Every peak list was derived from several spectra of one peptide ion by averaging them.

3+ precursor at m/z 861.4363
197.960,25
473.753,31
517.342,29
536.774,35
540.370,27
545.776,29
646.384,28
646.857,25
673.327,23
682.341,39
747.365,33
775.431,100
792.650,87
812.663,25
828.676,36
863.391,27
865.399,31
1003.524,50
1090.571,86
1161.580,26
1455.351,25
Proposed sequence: LKKGGFADEGSATTESDIEETLKR
Confidence in the match: fairly confident, 90%
PTMs: none | Theoretical neutral mass: 2581.2871 Da | Share of listed intensity explained: 48% | Bond coverage: 8 of 23
Fragment ions: {"b9++": 473.753, "y4": 517.342, "b11-H2O++": 536.774, "b11++": 545.776, "y5": 646.384, "b14-H2O++": 673.327, "b14++": 682.341, "y6": 775.431, "b10": 1003.524, "b12": 1161.580}

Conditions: This one is from Zea mays. Ions fragmented via CID.